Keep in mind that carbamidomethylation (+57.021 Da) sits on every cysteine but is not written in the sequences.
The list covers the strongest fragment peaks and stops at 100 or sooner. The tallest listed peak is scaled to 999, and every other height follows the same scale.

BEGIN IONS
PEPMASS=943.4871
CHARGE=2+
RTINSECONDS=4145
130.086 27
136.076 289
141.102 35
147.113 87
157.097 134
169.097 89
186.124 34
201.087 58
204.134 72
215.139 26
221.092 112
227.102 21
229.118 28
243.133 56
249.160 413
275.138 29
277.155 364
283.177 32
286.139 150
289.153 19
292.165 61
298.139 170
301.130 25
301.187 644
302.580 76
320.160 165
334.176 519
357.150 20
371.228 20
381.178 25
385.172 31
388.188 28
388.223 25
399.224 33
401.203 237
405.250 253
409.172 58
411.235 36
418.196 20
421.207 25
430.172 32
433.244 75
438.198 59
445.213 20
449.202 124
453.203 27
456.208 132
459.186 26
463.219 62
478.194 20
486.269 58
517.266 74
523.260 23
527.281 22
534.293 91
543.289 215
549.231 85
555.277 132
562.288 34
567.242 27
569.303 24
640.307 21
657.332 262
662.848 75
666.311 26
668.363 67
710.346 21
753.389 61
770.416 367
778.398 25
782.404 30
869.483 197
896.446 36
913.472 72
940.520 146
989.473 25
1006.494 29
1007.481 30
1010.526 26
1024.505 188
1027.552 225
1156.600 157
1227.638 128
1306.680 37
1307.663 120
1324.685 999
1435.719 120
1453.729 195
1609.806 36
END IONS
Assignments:
mz,ion
147.113,y1+
204.134,y2+
301.187,y3+
486.269,y5+
543.289,y6+
657.332,y7+
770.416,y8+
869.483,y9+
940.520,y10+
1027.552,y11+
1156.600,y12+
1227.638,y13+
1324.685,y14+
662.848,y14++
1453.729,y15+
1609.806,y17+
277.155,b2+
334.176,b3+
433.244,b4+
562.288,b5+
130.086,y1-NH3+
186.124,y2-H2O+
283.177,y3-H2O+
411.235,y4-H2O+
640.307,y7-NH3+
753.389,y8-NH3+
1010.526,y11-NH3+
1306.680,y14-H2O+
1307.663,y14-NH3+
1435.719,y15-H2O+
249.160,a2+
405.250,a4+
534.293,a5+
141.102,PA-CO internal
157.097,GV internal
169.097,PA internal
201.087,AE internal
221.092,YG internal
227.102,EP internal
229.118,VE internal
286.139,GVE internal
298.139,EPA internal
320.160,YGV internal
357.150,NGGQ internal
371.228,SAVL internal
385.172,PAES internal
449.202,YGVE internal
456.208,PAESA internal
555.277,PAESAV internal
136.076,Imm-Y
Putative IDs:
1. LYGVEPAESAVLNGGQPGK (prob. 99%)
Modifications: none; Explained intensity: 81%; Bonds covered: 16 of 18

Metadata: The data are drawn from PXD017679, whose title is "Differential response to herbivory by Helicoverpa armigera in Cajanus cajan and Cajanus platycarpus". Sample species: Cajanus cajan. The sample: material: leaf. Proteolysis: trypsin. The data come from Q Exactive HF.